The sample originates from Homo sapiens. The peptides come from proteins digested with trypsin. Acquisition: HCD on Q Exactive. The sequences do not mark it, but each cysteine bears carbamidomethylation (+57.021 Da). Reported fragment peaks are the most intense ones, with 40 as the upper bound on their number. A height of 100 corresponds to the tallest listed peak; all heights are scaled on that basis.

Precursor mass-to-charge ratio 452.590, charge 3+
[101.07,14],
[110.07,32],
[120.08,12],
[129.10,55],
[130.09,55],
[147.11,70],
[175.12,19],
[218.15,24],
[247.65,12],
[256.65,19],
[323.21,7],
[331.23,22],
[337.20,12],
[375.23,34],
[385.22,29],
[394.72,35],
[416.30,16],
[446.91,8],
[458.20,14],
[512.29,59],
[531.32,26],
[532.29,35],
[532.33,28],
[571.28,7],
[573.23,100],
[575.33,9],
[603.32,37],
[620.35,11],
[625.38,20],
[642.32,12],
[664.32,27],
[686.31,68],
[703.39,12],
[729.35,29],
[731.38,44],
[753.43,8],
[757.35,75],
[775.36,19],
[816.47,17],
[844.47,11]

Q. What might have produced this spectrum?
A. RLN[Deamidated]FAQIHTVR, probability 0.98

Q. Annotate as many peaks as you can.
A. 175.12 [y_1], 375.23 [y_3], 512.29 [y_4], 256.65 [y_4++], 625.38 [y_5], 753.43 [y_6], 385.22 [b_3], 532.29 [b_4], 603.32 [b_5], 731.38 [b_6], 844.47 [b_7], 247.65 [y_4-H2O++], 575.33 [a_5], 703.39 [a_6], 816.47 [a_7], 446.91 [precursor-NH3+++], 101.07 [imm(Q)], 110.07 [imm(H)], 120.08 [imm(F)]

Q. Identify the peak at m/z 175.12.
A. Peak at m/z 175.12, assigned y_1: the last residue (R), charge 1+.

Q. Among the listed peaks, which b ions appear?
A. b3, b4, b5, b6 and b7.

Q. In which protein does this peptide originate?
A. Dystrophin (DMD, P11532), residues 1968 to 1978.